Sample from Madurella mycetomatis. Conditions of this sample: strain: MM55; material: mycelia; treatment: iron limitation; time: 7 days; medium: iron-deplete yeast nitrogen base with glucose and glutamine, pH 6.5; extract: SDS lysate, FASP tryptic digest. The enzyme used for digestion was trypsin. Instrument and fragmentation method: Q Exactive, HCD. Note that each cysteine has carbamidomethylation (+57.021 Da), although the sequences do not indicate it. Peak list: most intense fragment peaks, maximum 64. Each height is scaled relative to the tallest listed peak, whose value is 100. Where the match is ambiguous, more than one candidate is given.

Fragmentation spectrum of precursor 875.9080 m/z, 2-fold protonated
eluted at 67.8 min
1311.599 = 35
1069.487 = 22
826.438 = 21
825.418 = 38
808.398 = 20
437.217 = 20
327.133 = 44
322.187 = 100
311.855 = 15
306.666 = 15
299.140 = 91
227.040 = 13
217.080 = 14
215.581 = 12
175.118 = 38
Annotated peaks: 175.118 y1 +R, 322.187 y2 +F, 437.217 y3 +D, 825.418 y6 +QLF, 1069.487 y8 +ED, 1311.599 y10 +NQ, 327.133 b2 +YY, 808.398 y6-NH3, 299.140 a2
Best hit: YYINQEDQLFDFR
Confidence: 99%
Modifications: none | Calculated monoisotopic mass: 1749.7999 Da | Precursor error: +0.9 ppm | Explained intensity: 82% | Bonds covered: 7 of 12 | Source protein: Vacuolar protein sorting-associated protein 45 (MMYC01_207137, A0A175VUL7) | Position in protein: 206-218